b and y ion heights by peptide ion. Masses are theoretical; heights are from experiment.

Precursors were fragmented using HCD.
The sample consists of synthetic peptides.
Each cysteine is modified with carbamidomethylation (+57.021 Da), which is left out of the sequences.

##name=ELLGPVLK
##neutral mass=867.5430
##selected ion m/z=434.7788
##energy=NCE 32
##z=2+
Peak,mz,Relative intensity [%],ion
1,147.113,11,y1
2,228.663,9,y4^2
3,243.134,11,b2
4,257.173,1,y5^2
5,260.197,32,y2
6,313.715,5,y6^2
7,359.265,4,y3
8,456.318,30,y4
9,513.340,100,y5
10,626.424,49,y6
11,739.508,2,y7

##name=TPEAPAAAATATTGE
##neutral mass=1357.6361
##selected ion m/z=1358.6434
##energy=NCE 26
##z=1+
Peak,mz,Relative intensity [%],ion
1,199.108,3,b2
2,306.130,2,y3
3,328.150,3,b3
4,399.187,19,b4
5,407.177,3,y4
6,496.240,5,b5
7,567.277,20,b6
8,579.262,6,y6
9,638.314,48,b7
10,650.299,7,y7
11,709.352,66,b8
12,721.336,11,y8
13,780.389,74,b9
14,792.373,14,y9
15,863.411,30,y10
16,881.436,51,b10
17,952.473,72,b11
18,960.463,100,y11
19,1031.500,29,y12
20,1053.521,39,b12
21,1154.569,22,b13
22,1160.543,5,y13
23,1211.590,12,b14
24,1257.596,7,y14

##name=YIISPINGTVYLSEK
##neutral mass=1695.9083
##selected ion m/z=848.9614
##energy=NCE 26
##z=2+
Peak,mz,Relative intensity [%],ion
1,147.113,2,y1
2,276.155,2,y2
3,277.155,81,b2
4,363.187,9,y3
5,390.239,22,b3
6,476.271,4,y4
7,477.271,24,b4
8,574.324,2,b5
9,610.830,81,y11^2
10,639.335,10,y5
11,654.346,47,y12^2
12,687.408,2,b6
13,710.888,16,y13^2
14,738.403,3,y6
15,767.430,2,y14^2
16,839.451,3,y7
17,858.472,1,b8
18,896.472,14,y8
19,1010.515,22,y9
20,1058.588,2,b10
21,1123.599,7,y10
22,1220.652,100,y11
23,1221.651,17,b11
24,1307.684,72,y12
25,1334.735,2,b12
26,1420.768,40,y13
27,1421.767,7,b13

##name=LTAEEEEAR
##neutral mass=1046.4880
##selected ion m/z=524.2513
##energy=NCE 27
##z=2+
Peak,mz,Relative intensity [%],ion
1,175.119,2,y1
2,215.139,37,b2
3,246.156,6,y2
4,286.176,1,b3
5,375.199,5,y3
6,381.667,1,y6^2
7,415.219,4,b4
8,417.185,6,y7^2
9,467.709,10,y8^2
10,504.241,12,y4
11,544.261,1,b5
12,633.284,27,y5
13,762.326,30,y6
14,833.364,100,y7
15,934.411,26,y8

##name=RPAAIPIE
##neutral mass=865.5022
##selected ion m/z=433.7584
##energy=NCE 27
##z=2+
Peak,mz,Relative intensity [%],ion
1,148.060,24,y1
2,255.163,4,b5^2
3,261.145,2,y2
4,303.690,17,b6^2
5,358.197,15,y3
6,396.235,8,b4
7,509.319,100,b5
8,719.456,26,b7

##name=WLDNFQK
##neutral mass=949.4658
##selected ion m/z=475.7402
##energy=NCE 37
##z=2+
Peak,mz,Relative intensity [%],ion
1,147.113,100,y1
2,275.171,48,y2
3,300.171,14,b2
4,415.198,19,b3
5,422.240,60,y3
6,536.283,45,y4
7,651.310,77,y5
8,764.394,69,y6